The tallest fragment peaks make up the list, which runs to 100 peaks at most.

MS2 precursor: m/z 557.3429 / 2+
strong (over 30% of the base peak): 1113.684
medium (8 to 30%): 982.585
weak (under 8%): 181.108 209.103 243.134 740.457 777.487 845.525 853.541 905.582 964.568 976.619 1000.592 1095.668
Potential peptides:
* HAKKKFLEL	confident
Mods: none
Elemental formula: C53H88N14O12
Calculated monoisotopic mass: 1112.6706 Da
Share of listed intensity explained: 92%
Protein match: Zinc finger protein 445 (ZNF445, P59923)
Location: 563-571
Neutral mass: 1112.671 Da
Residues whose order the peaks leave open: K4-F6
Peak labels: 181.11 a2, 209.10 b2, 243.13 y2-H2O, 740.46 b6, 777.49 y6, 853.54 b7, 905.58 y7, 964.57 b8-H2O, 976.62 y8, 982.59 b8, 1113.68 parent

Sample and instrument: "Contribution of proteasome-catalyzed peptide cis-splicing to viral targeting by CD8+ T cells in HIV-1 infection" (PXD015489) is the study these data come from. The sample is from Homo sapiens. The sample: strain: C8166; material: T cell line cells; treatment: uninfected; extract: HLA class I-bound peptides (W6/32 immunoprecipitation). The peptides were analyzed without enzymatic digestion. Instrument of acquisition: Orbitrap Fusion Lumos.